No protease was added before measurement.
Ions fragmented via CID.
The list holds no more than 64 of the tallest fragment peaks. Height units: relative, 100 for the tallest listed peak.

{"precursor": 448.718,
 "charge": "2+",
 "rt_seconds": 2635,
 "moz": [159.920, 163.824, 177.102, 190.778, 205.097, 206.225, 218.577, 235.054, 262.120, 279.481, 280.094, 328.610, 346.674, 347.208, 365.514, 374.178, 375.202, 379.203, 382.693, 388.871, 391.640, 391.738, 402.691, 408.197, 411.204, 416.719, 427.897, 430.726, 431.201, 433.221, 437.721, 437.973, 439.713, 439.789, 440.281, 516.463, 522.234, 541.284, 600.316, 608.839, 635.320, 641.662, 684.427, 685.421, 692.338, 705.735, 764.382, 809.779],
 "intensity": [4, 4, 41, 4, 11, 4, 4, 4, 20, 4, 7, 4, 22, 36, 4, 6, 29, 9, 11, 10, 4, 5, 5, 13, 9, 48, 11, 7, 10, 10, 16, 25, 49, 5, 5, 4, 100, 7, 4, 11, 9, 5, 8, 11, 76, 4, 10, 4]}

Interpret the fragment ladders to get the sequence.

Precursor neutral mass is 895.421 Da (m/z 448.718, charge state 2+).

The y series goes from the C-terminus, and its starting value is water plus a proton (19.018):
y? 280.094: +261.076 = a gap that fits M(+15.99) + N (order open)
y? 408.197: +128.103 = K
y? 522.234: +114.037 = N
y? 635.320: +113.086 = L/I
y? 692.338: +57.018 = G
Delta (MH+ - last y): 204.09 = a gap that fits F + G (order open)

b ions read from the N-terminal end; the starting point is a proton (1.007):
b2 205.097: +204.090 = a gap that fits F + G (order open)
b3 262.120: +57.023 = G
b4 375.202: +113.082 = L/I
b? 764.382: +389.180 = a gap, not read here
Remaining mass between the last b ion and MH+ - H2O: 114.04 = tentatively N, or G + G

Given the precursor mass, the b ion at 764.382 and the y ion at 280.094 break bonds that are 147.04 apart: M(+15.99)

Sequence with mass gaps: [204.090]GLNKM(+15.99)[114.04]. Read L as L or I.

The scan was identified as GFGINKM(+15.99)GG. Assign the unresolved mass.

Gap 204.090 -> GF (204.090)
Gap 114.04 -> GG (114.043)
Calculated mass 895.422 Da; observed 895.421 Da.

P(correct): 99%
Labelled peaks:
522.23  y5
692.34  y7
439.71  precursor-18^2
416.72  precursor-64^2
177.10  a2
347.21  a4
375.20  b4
346.67  y7^2
262.12  b3
408.20  y4
205.10  b2
382.69  b7^2
764.38  b7
635.32  y6
411.20  b8^2
280.09  y3
374.18  b7-17^2
402.69  b8-17^2
600.32  b6-17